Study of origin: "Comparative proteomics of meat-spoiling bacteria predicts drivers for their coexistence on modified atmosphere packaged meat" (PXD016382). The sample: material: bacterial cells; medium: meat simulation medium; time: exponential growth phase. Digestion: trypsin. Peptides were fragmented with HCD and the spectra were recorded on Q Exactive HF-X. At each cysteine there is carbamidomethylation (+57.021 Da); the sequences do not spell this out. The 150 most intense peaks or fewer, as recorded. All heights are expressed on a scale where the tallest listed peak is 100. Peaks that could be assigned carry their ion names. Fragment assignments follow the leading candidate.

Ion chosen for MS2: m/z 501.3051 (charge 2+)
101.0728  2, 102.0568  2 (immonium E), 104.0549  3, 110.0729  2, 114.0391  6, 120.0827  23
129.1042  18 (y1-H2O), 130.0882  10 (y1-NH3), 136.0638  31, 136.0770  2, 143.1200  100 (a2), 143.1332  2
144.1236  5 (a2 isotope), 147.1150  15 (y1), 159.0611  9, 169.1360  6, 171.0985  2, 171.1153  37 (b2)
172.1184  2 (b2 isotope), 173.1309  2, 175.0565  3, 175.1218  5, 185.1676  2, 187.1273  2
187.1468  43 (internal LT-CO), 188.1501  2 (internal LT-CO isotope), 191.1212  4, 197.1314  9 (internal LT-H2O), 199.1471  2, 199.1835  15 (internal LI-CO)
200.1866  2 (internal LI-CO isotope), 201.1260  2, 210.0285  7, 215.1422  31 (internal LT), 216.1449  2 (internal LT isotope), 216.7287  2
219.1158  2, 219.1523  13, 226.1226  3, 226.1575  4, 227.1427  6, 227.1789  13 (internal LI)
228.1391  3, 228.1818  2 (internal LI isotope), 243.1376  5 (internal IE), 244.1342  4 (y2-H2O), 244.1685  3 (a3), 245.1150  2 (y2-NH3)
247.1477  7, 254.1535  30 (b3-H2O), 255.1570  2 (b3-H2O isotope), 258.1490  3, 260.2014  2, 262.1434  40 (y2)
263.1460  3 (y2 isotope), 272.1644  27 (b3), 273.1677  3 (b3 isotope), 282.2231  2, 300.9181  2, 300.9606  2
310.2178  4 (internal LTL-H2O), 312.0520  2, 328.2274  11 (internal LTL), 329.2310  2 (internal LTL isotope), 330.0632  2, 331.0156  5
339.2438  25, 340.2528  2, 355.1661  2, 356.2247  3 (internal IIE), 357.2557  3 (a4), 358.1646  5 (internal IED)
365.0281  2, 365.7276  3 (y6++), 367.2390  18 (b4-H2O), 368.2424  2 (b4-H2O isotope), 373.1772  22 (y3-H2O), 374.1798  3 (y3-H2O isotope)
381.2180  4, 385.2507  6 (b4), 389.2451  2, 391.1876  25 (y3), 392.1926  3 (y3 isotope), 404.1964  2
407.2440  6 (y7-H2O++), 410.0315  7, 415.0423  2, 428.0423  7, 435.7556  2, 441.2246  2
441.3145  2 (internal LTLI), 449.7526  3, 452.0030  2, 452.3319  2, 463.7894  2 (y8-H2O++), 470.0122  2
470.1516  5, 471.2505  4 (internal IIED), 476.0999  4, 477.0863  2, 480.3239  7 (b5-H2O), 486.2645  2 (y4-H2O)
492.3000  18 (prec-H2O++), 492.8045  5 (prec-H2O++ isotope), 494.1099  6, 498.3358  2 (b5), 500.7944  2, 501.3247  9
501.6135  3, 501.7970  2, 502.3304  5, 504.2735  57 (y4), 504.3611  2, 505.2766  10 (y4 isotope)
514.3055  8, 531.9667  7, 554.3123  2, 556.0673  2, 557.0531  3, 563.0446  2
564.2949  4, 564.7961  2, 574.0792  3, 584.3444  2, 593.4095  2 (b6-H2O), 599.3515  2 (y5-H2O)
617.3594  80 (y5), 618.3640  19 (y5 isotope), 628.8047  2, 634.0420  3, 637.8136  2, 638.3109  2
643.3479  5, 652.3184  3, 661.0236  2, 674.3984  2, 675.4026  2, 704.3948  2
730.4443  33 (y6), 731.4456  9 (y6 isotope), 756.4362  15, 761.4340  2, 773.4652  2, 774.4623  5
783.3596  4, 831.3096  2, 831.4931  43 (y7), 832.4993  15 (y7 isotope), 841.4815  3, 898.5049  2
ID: GLTLIIEDK
Confidence in the match: secure, 99%
Elemental formula: C45H80N10O15; Precursor error: +15.1 ppm; Explained intensity: 70%; Bond coverage: 7 of 8; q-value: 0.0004; Taxon: Brochothrix thermosphacta; Observed mass: 1000.596 Da